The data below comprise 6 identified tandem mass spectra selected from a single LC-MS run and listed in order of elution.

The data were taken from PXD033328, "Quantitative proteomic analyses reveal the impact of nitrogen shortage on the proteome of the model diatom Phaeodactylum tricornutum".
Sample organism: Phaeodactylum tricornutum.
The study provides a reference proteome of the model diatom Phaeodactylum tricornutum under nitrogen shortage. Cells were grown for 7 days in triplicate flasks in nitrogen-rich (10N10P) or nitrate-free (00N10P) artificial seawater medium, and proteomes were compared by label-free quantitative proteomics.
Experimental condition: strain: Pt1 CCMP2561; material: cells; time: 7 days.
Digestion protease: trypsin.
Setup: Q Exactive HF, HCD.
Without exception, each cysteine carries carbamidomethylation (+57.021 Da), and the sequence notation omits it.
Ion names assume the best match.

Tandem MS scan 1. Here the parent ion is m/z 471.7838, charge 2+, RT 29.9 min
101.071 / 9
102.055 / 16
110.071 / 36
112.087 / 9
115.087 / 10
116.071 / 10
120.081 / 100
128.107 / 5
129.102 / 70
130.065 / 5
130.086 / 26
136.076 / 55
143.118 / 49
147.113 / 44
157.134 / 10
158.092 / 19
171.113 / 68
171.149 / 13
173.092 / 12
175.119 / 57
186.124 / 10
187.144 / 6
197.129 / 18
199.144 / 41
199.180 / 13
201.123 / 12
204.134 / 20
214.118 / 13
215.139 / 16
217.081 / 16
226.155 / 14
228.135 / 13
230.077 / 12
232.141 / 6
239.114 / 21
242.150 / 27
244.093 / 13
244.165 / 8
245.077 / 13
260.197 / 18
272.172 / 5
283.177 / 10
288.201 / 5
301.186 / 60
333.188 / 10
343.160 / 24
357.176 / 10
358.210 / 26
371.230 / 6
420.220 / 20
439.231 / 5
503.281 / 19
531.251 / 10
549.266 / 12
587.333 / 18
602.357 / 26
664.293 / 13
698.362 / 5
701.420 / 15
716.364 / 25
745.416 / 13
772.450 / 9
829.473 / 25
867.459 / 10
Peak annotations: imm E (102.055) | y(1)-H2O (129.102) | y(1)-NH3 (130.086) | a(2) (143.118) | y(1) (147.113) | b(2) (171.113) | GAV internal (228.135) | b(3) (242.150) | y(2) (260.197) | VNE internal (343.160) | NEI internal (357.176) | y(3)-H2O (371.230) | y(4) (503.281) | y(5) (602.357) | y(6) (701.420) | y(7) (772.450) | y(8) (829.473)
Best hit: LGAVVNEIK
Certainty: 0.99
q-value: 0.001
Organism: Phaeodactylum tricornutum

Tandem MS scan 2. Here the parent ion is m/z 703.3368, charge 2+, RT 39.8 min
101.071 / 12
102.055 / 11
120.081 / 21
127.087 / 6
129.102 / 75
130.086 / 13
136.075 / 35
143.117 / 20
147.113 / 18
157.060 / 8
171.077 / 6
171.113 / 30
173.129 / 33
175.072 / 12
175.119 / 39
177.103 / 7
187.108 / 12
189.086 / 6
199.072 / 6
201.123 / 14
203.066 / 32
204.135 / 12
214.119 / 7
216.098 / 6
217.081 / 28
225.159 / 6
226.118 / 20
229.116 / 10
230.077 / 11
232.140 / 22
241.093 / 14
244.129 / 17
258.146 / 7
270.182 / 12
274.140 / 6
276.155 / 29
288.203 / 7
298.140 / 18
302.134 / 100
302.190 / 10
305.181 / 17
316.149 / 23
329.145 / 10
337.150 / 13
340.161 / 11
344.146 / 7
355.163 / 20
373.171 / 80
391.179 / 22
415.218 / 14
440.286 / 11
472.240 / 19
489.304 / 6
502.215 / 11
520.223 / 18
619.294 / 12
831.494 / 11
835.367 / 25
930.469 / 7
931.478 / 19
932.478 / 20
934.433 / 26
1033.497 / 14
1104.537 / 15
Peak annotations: imm E (102.055) | a(2) (175.072) | b(2) (203.066) | y(2)-H2O (258.146) | VAV internal (270.182) | a(3) (274.140) | y(2) (276.155) | VSE-H2O internal (298.140) | b(3) (302.134) | VSE internal (316.149) | VED internal (344.146) | b(4)-H2O (355.163) | b(4) (373.171) | y(3) (391.179) | VVSE internal (415.218) | b(5) (472.240) | y(4)-H2O (502.215) | y(4) (520.223) | y(5) (619.294) | y(7) (835.367) | y(8) (934.433) | y(9) (1033.497) | y(10) (1104.537)
Best hit: SDVAVVSEVEDKE
Certainty: 0.99
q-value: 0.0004
Organism: Phaeodactylum tricornutum

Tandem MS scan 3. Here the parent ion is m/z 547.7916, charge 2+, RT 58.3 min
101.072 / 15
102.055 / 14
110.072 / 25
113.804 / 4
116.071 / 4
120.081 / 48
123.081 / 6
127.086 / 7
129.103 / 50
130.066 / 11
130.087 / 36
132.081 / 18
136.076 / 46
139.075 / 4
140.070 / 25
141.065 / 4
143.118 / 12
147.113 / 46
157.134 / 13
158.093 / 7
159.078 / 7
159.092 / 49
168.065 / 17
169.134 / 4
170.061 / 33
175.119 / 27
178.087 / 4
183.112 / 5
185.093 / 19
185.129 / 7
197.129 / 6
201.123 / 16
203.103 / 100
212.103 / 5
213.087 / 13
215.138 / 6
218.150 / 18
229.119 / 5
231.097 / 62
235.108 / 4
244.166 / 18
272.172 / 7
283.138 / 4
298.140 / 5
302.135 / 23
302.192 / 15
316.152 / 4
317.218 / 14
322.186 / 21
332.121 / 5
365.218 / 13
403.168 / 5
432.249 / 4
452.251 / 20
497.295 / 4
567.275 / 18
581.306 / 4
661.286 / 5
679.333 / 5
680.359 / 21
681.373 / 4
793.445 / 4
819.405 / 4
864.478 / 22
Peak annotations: imm E (102.055) | imm F (120.081) | y(1)-H2O (129.103) | y(1)-NH3 (130.087) | y(1) (147.113) | AL-CO internal (157.134) | AL internal (185.129) | y(2)-NH3 (201.123) | a(2) (203.103) | b(2)-H2O (213.087) | y(2) (218.150) | LD internal (229.119) | b(2) (231.097) | SF internal (235.108) | LDS-H2O internal (298.140) | b(3) (302.135) | LDS internal (316.152) | y(3) (365.218) | y(4) (452.251) | y(5) (567.275) | y(6) (680.359) | y(7) (793.445) | y(8) (864.478)
Best hit: TEALLDSFAK
Certainty: 0.99
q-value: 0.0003
Organism: Phaeodactylum tricornutum

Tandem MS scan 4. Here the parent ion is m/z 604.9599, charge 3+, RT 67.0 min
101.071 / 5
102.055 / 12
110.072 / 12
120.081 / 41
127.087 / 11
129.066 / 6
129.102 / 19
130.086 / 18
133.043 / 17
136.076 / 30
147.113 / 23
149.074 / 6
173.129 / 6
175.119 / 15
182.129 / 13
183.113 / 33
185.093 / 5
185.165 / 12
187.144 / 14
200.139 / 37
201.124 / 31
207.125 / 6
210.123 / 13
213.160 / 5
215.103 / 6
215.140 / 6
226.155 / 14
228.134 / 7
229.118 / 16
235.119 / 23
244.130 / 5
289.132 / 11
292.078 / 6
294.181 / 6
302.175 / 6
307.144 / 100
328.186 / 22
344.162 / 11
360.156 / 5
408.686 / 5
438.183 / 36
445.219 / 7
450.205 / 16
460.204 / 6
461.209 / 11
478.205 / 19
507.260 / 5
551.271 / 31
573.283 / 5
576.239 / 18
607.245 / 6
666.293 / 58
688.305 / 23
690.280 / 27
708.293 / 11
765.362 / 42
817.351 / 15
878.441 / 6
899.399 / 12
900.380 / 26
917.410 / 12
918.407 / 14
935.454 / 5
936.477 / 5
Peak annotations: a(1) (101.071) | imm E (102.055) | imm H (110.072) | GA internal (129.066) | y(1)-H2O (129.102) | y(1)-NH3 (130.086) | imm C(cam) (133.043) | y(1) (147.113) | LV-CO internal (185.165) | TL-CO internal (187.144) | a(2) (200.139) | DL-CO internal (201.124) | PH-CO internal (207.125) | b(2)-H2O (210.123) | LV internal (213.160) | VD internal (215.103) | TL internal (215.140) | b(2) (228.134) | DL internal (229.118) | PH internal (235.119) | y(2)-H2O (289.132) | MC internal (292.078) | y(2) (307.144) | LVD internal (328.186) | b(7)-H2O(2+) (344.162) | DLM internal (360.156) | b(8)-H2O(2+) (408.686) | y(3) (438.183) | b(4)-NH3 (445.219) | PHGAD internal (478.205) | y(4) (551.271) | b(6)-NH3 (573.283) | PHGADE internal (607.245) | y(5) (666.293) | b(7)-NH3 (688.305) | y(6) (765.362) | b(8)-NH3 (817.351) | y(7) (878.441) | b(9)-H2O (917.410) | b(9)-H2O iso1 (918.407)
Best hit: QVPHGADETLVDLMCK
Certainty: 0.99
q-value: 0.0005
Organism: Phaeodactylum tricornutum

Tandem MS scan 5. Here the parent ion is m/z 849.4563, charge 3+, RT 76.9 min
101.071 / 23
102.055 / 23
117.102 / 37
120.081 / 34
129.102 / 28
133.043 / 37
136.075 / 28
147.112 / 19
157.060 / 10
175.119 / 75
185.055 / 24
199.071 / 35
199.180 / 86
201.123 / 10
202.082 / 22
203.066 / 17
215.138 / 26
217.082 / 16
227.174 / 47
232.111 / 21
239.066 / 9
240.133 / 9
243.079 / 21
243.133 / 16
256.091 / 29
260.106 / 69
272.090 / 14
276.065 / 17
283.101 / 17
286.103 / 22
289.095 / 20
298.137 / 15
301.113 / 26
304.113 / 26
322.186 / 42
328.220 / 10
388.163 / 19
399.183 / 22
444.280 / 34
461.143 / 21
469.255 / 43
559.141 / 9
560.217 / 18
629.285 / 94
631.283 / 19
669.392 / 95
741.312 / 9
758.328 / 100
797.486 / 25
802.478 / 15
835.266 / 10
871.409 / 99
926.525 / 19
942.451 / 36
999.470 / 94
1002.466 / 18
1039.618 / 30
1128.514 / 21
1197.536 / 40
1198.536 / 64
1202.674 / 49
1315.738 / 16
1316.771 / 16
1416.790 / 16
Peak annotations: imm E (102.055) | y(1)-H2O (129.102) | imm C(cam) (133.043) | imm Y (136.075) | y(1) (147.112) | a(2) (199.180) | b(2) (227.174) | TDS-H2O internal (286.103) | TDS internal (304.113) | b(3) (328.220) | y(4) (444.280) | y(7) (669.392) | y(8) (797.486) | y(9) (926.525) | y(10) (1039.618) | y(11) (1202.674) | y(12) (1315.738) | y(13) (1416.790)
Best hit: LLTDSIAANCATIYLEKPGAPTVK
Certainty: 0.90
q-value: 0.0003
Organism: Phaeodactylum tricornutum

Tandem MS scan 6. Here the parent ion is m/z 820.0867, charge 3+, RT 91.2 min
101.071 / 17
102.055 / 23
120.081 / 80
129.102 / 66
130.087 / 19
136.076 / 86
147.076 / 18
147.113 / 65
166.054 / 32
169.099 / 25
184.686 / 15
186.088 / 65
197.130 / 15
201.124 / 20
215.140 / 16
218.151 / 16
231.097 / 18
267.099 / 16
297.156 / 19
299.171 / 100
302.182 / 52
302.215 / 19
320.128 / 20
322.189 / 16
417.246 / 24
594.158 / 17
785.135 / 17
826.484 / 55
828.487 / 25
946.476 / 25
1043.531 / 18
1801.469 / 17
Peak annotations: imm Q (101.071) | imm E (102.055) | y(1)-H2O (129.102) | y(1)-NH3 (130.087) | imm Y (136.076) | y(1) (147.113) | PA internal (169.099) | b(2) (186.088) | IT-H2O internal (197.130) | y(2)-NH3 (201.124) | IT internal (215.140) | y(2) (218.151) | PAQ internal (297.156) | b(3) (299.171) | y(4) (417.246) | y(8) (826.484) | b(9) (946.476)
Best hit: NAILANGYEIEDITDPAQIAQAK
Certainty: 0.90
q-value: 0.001
Organism: Phaeodactylum tricornutum